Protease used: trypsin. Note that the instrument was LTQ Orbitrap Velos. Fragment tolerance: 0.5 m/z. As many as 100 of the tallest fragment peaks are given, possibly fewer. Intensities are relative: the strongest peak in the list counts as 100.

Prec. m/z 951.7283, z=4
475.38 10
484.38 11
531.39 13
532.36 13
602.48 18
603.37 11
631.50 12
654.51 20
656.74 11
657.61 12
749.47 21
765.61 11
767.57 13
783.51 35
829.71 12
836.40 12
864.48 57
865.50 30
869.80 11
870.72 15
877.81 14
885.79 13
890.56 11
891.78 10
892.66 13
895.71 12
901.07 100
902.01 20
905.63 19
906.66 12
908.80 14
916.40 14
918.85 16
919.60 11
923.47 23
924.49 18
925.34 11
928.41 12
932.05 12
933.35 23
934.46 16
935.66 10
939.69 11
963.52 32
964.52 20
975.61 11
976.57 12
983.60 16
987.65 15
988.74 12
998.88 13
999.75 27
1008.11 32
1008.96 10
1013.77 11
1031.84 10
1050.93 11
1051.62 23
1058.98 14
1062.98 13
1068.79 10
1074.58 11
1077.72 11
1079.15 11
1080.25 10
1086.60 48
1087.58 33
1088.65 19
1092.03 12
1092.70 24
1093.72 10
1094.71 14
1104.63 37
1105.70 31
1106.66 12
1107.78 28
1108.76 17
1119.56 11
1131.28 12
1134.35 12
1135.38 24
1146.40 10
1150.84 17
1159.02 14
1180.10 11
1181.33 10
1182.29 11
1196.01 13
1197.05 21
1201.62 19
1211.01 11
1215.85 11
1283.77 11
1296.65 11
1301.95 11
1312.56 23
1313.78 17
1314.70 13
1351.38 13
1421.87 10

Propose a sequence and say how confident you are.
GTLLVGLEGTYPPFSFQGEDGKLTGFEVDFAEALAK
Confidence: almost certain

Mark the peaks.
484.38 = b5, 531.39 = y5, 602.48 = y6, 654.51 = b7, 749.47 = y7, 783.51 = b8, 864.48 = y8, 865.50 = y8 13C, 901.07 = y25+++, 963.52 = y9, 964.52 = y9 13C, 1008.11 = y28+++, 1062.98 = y20++, 1074.58 = y10-H2O or b21-H2O++, 1086.60 = b11-H2O, 1087.58 = b11-H2O 13C, 1092.70 = y10, 1093.72 = y10 13C, 1104.63 = b11, 1105.70 = b11 13C, 1180.10 = y22++, 1201.62 = b12, 1296.65 = y12

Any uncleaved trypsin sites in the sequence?
Yes: after K22 (1 in all).